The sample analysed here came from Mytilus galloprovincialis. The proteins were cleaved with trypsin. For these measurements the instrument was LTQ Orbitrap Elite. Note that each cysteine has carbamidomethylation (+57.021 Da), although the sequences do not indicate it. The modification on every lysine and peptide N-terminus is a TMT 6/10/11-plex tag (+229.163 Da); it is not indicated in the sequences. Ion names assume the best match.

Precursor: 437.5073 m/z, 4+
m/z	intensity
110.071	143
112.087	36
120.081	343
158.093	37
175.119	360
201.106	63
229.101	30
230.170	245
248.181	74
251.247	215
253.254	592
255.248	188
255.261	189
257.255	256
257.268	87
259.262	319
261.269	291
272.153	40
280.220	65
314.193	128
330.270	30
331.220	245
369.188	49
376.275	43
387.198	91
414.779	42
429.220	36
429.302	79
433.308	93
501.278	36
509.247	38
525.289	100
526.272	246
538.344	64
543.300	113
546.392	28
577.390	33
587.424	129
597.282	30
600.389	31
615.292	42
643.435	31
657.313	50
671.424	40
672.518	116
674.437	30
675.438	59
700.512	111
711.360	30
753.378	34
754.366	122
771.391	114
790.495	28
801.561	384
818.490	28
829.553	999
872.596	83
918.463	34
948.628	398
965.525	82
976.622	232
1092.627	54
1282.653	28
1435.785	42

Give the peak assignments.
112.087 -> immonium R-NH3; 120.081 -> immonium F; 158.093 -> y(1)-NH3; 175.119 -> y(1); 201.106 -> internal PM-CO; 229.101 -> internal PM; 230.170 -> intact tag; 272.153 -> y(4)²⁺; 314.193 -> y(2)-NH3; 331.220 -> y(2); 369.188 -> internal PDR; 429.220 -> y(3)-NH3; 525.289 -> y(4)-H2O; 526.272 -> y(4)-NH3; 543.300 -> y(4); 587.424 -> b(1); 597.282 -> internal PMPDR; 657.313 -> y(5)-NH3; 672.518 -> a(2); 700.512 -> b(2); 753.378 -> y(6)-H2O; 754.366 -> y(6)-NH3; 771.391 -> y(6); 801.561 -> a(3); 829.553 -> b(3); 918.463 -> y(7); 948.628 -> a(4); 976.622 -> b(4)

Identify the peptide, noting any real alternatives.
KIEFPMPDRR
Est. probability: 0.99

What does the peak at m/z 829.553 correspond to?
The signal at m/z 829.553 corresponds to b(3), namely the first 3 residues (KIE), charge 1+.

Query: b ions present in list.
b1, b2, b3 and b4.

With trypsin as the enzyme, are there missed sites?
No cut occurred after K1 and R9, so the count is 2.

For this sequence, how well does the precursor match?
Compared with the calculated m/z (437.5077), the error amounts to -0.9 ppm.